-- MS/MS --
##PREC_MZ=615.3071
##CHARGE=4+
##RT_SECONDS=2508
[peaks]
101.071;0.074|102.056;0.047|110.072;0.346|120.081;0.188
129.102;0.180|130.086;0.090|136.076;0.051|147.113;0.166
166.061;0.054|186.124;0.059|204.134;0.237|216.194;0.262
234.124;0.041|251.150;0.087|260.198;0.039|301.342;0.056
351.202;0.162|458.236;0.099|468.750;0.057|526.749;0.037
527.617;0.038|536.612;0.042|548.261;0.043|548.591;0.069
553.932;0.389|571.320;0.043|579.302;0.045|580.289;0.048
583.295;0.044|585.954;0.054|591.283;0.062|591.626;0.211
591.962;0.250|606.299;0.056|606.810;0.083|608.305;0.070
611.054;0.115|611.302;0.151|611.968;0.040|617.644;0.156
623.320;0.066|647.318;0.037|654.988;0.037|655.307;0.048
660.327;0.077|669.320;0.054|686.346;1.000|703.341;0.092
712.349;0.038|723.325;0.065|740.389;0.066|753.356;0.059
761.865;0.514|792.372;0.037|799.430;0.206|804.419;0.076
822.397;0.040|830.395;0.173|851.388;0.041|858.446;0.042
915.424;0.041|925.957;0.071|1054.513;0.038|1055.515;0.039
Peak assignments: immonium Q (101.07), immonium E (102.06), immonium H (110.07), immonium F (120.08), y1-H2O (129.10), y1-NH3 (130.09), y1 (147.11), y2-H2O (186.12), y2 (204.13), internal IH (251.15), y3 (351.20), b4 (458.24), b8++ (468.75), b15+++ (536.61), y15+++ (553.93), b5 (571.32), b16+++ (579.30), y16+++ (591.63), y16+++ isotope (591.96), y5 (608.31), p-NH3++++ (611.05), p-NH3++++ isotope (611.30), b17+++ (617.64), b18+++ (660.33), b6-NH3 (669.32), b6 (686.35), b19+++ (703.34), y6 (723.33), b14++ (740.39), y14-NH3++ (753.36), y14++ (761.87), b7 (799.43), b15++ (804.42), y15++ (830.40), y7 (851.39), b17++ (925.96), b19++ (1054.51)
Possible identities:
1. RDSVLDIHGSRATAQQDQEFGK (99%)
Mods: none | Chemical formula: C102H164N34O37 | Mass error: -0.1 ppm | Explained intensity: 79% | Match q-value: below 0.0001 | Organism: Mus musculus | Neutral mass: 2457.199 Da | Order not shown by the fragments: R1-V4, G9-A14

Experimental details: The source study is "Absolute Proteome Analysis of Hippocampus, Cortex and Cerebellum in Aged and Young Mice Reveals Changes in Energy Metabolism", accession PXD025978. This sample is of Mus musculus origin. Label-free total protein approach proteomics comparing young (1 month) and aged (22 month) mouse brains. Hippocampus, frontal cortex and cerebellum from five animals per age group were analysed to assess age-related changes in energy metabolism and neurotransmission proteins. The sample: strain: C57BL/10J; extract: SDS lysate, MED FASP LysC and trypsin digest. The digestion used trypsin. The peptide ions were fragmented by HCD; the mass spectrometer was Q Exactive HF.